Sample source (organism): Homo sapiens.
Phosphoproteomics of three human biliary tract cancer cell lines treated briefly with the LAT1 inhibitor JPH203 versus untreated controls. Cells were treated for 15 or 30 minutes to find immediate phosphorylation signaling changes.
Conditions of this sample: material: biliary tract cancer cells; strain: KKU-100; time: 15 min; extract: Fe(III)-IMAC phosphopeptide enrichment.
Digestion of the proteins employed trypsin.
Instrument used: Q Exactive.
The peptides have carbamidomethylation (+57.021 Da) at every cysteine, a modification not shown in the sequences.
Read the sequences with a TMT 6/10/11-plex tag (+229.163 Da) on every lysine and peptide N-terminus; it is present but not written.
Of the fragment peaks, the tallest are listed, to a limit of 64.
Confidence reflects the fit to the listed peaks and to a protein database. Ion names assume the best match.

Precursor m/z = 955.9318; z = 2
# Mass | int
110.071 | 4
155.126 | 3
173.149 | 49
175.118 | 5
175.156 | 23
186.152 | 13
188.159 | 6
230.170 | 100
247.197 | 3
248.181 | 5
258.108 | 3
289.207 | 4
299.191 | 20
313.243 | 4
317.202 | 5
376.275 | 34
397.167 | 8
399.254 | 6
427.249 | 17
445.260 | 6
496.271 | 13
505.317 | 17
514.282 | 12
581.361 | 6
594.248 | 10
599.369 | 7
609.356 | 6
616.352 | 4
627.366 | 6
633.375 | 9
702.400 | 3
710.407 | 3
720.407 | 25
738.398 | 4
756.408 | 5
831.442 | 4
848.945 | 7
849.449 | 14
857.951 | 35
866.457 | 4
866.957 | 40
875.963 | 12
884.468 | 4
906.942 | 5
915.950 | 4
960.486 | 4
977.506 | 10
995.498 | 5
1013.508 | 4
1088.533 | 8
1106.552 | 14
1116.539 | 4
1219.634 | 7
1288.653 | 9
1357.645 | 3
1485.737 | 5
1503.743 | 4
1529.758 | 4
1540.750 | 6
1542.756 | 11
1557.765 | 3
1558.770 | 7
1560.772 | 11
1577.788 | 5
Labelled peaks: whole tag (230.170); y1 (376.275); y4 (720.407); y2 (505.317); b2-H3PO4 (427.249); y5 (849.449); y7 (1106.552); y6 (977.506); b3-H3PO4 (594.248); y9-H3PO4 (1288.653); y3 (633.375); y7-H2O (1088.533); b1 (397.167); y8 (1219.634); p-H3PO4²⁺ (906.942); y5-H2O (831.442); y6-NH3 (960.486); y3-NH3 (616.352); y4-H2O (702.400)
Ranking:
1. S(ph)QS(ph)IEQESQEK, probability 95%
PTMs: phosphorylation on S1 and phosphorylation on S3
Molecular formula: C67[13C]8H127N17[15N]2O34P2
Monoisotopic mass: 1909.8477 Da
Cleavages seen: 9 of 10
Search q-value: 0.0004
Protein match: Pre-mRNA-splicing factor 38B (PRPF38B, Q5VTL8)
Precursor neutral mass: 1909.849 Da
Residues the ladder does not order: Q2-S3